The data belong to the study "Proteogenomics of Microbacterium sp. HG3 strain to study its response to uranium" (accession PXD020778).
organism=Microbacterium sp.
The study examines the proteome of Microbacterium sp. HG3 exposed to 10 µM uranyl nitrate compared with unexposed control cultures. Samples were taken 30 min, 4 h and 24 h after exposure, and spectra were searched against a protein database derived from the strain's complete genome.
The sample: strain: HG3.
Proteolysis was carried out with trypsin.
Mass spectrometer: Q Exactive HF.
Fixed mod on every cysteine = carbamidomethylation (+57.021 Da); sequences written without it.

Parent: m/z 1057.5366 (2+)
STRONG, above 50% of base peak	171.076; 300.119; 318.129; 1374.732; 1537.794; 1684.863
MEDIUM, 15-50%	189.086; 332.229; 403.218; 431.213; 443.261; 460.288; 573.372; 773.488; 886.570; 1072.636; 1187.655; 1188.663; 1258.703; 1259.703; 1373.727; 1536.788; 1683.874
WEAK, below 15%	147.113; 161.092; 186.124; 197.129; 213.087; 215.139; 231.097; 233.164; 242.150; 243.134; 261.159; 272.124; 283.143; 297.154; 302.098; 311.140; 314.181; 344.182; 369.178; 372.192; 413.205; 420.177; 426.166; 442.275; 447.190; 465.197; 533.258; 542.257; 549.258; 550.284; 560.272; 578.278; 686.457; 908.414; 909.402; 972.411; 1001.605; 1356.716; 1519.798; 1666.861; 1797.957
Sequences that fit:
  STEIFYDADADLSLIQGKK	99%
Error: +0.3 ppm | Backbone bonds with an ion: 16 of 18 | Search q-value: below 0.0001 | From protein: Ketol-acid reductoisomerase (ilvC, A0ACD4B1R5) | Position in protein: 2-20 | Measured neutral mass: 2113.059 Da
Peak labels: 147.113 y1 | 161.092 a2 | 171.076 b2-H2O | 186.124 internal GK | 189.086 b2 | 213.087 internal TE-H2O | 215.139 internal EI-CO | 231.097 internal TE | 233.164 internal IF-CO | 242.150 internal IQ | 243.134 internal EI | 261.159 internal IF | 283.143 internal FY-CO | 300.119 b3-H2O | 302.098 internal DAD | 311.140 internal FY | 314.181 internal QGK | 318.129 b3 | 332.229 y3 | 344.182 internal TEI | 403.218 a4 | 413.205 b4-H2O | 426.166 internal FYD | 431.213 b4 | 442.275 y4-H2O | 443.261 y4-NH3 | 460.288 y4 | 550.284 a5 | 560.272 b5-H2O | 573.372 y5 | 578.278 b5 | 686.457 y6 | 773.488 y7 | 886.570 y8 | 909.402 b8-H2O | 1001.605 y9 | 1072.636 y10 | 1187.655 y11 | 1188.663 y11 isotope | 1258.703 y12 | 1259.703 y12 isotope | 1373.727 y13 | 1536.788 y14